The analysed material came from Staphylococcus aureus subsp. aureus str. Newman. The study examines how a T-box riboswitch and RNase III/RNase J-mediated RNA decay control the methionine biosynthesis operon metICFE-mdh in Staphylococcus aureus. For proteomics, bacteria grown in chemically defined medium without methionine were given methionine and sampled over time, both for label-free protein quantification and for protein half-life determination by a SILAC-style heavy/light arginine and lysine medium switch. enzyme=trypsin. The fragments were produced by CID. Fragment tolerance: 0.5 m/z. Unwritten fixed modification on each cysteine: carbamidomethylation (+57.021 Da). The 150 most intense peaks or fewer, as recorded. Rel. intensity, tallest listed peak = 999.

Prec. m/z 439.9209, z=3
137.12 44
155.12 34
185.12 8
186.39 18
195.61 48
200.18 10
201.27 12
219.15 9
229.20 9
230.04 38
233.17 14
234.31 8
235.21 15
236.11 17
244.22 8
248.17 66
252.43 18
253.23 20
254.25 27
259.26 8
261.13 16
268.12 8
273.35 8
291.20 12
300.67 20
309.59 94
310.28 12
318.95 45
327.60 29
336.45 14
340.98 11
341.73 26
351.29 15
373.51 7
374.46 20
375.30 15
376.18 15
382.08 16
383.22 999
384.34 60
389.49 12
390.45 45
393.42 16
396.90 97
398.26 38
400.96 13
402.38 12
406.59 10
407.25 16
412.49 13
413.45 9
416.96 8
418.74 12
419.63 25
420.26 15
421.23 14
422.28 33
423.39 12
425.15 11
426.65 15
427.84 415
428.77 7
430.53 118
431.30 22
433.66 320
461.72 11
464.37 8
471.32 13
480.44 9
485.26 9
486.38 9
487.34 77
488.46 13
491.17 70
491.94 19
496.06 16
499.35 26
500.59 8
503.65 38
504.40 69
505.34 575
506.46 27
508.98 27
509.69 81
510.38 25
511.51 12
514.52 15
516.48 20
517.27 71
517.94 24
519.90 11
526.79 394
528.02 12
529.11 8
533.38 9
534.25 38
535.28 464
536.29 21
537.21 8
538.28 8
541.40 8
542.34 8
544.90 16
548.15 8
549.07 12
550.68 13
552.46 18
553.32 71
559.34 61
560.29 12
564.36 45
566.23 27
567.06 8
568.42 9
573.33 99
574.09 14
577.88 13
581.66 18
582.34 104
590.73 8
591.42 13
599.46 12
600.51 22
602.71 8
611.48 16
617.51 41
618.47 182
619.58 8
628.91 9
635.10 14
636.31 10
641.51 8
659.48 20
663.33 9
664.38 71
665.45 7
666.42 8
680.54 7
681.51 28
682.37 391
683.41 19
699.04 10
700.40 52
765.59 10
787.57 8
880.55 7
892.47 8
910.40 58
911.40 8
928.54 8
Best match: EK[+8.0142]ATDFIDK[+8.0142]VK[+8.0142]
Match confidence: almost certain
Alternative assignments: -
Modified residues: a heavy SILAC label on K2, a heavy SILAC label on K9 and a heavy SILAC label on K11
Molecular formula: C40[13C]18H96N8[15N]6O19
Precursor error: +0.5 ppm
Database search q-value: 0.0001
Neutral mass: 1316.741 Da
Residues the ladder does not order: A3-D5
Ions assigned: 137.12 y1-H2O, 155.12 y1, 248.17 b2-H2O, 254.25 y2, 309.59 y5++, 383.22 y6++, 390.45 y3, 396.90 y10+++, 487.34 y4-H2O, 488.46 y4-H2O 13C, 505.34 y4, 506.46 y4 13C, 526.79 y9++, 535.28 b5-H2O, 553.32 b5, 573.33 b10-H2O++, 582.34 b10++, 618.47 y5, 619.58 y5 13C, 682.37 b6-H2O, 683.41 b6-H2O 13C, 700.40 b6